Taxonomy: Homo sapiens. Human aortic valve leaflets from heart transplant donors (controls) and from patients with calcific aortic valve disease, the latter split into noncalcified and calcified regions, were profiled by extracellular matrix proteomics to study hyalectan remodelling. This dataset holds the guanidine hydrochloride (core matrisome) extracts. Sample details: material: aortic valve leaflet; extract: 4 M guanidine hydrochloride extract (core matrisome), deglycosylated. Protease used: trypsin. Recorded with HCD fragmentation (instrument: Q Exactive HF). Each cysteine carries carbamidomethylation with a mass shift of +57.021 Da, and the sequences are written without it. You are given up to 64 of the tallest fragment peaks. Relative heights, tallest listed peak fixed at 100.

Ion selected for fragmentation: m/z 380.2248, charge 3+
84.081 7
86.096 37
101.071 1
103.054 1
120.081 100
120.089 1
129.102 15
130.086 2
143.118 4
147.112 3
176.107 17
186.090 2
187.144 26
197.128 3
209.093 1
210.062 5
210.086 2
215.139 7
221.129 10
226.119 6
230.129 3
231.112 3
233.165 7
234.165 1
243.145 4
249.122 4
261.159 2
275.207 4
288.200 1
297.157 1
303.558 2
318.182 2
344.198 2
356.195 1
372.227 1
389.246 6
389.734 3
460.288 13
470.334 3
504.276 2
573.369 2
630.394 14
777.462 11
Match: FTLFGIANKK (very high, 99%)
Modifications: none
Chemical formula: C55H87N13O13
Monoisotopic mass: 1137.6546 Da
Error: -1.8 ppm
Matched intensity: 83%
Backbone bonds with an ion: 8 of 9
Protein: Tenascin-X (TNXB, P22105)
Protein's organism: Homo sapiens
Matched peaks:
K-17 immonium: 84.08
L/I immonium: 86.10
F immonium: 120.08
y1-18: 129.10
y1-17: 130.09
y1: 147.11
int(TL-28): 187.14
int(TL-18): 197.13
int(TL): 215.14
a2: 221.13
b2-18: 231.11
int(LF-28): 233.17
int(NK): 243.15
b2: 249.12
int(LF): 261.16
y2: 275.21
int(LFG): 318.18
b3-18: 344.20
y3-17: 372.23
y3: 389.25
y4: 460.29
y5: 573.37
y6: 630.39
y7: 777.46